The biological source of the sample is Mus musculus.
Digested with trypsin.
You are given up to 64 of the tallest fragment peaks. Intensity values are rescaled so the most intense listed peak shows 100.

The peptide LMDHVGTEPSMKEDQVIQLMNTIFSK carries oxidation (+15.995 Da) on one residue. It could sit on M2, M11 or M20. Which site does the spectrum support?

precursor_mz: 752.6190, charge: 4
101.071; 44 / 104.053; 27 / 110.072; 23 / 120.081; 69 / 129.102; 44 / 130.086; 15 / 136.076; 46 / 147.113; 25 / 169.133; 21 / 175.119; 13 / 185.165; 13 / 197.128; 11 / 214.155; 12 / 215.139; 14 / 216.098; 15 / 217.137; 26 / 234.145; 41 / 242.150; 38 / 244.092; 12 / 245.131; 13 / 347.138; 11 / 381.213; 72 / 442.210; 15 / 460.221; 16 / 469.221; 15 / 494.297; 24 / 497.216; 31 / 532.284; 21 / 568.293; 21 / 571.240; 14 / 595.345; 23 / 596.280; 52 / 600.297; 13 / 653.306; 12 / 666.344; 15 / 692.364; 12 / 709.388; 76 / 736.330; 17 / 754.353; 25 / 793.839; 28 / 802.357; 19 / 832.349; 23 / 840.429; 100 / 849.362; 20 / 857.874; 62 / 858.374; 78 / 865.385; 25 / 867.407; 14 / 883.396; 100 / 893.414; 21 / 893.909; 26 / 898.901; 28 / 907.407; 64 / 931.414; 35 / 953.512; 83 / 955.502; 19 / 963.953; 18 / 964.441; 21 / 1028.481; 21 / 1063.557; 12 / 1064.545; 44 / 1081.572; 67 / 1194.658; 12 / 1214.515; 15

Localization to M11 is in line with b4 at 497.216, b5 at 596.280 and b8 at 883.396; localization to M2 is not. What is seen for y7 at 840.429, y8 at 953.512 and y9 at 1081.572 fits M11 and does not fit M20. The position is M11, as in LMDHVGTEPSM(ox)KEDQVIQLMNTIFSK.

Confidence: secure, 99%
Peaks accounted for:
147.11: y1
234.15: y2
381.21: y3
494.30: y4
595.35: y5
709.39: y6
840.43: y7
953.51: y8
1081.57: y9
1194.66: y10
245.13: b2
497.22: b4
596.28: b5
653.31: b6
754.35: b7
883.40: b8
1214.52: b11
736.33: b13++
793.84: b14++
857.87: b15++
907.41: b16++
963.95: b17++
129.10: y1-H2O
130.09: y1-NH3
692.36: y6-NH3
1063.56: y9-H2O
1064.55: y9-NH3
532.28: y9-H2O++
865.39: b8-H2O
849.36: b15-NH3++
898.90: b16-NH3++
217.14: a2
469.22: a4
568.29: a5
197.13: int TI-H2O
214.16: int IQ-CO
215.14: int TI
216.10: int NT
242.15: int IQ
244.09: int DQ
347.14: int MNT
460.22: int PSM(ox)K
101.07: imm(Q)
104.05: imm(M)
110.07: imm(H)
120.08: imm(F)
858.37: b15++ isotope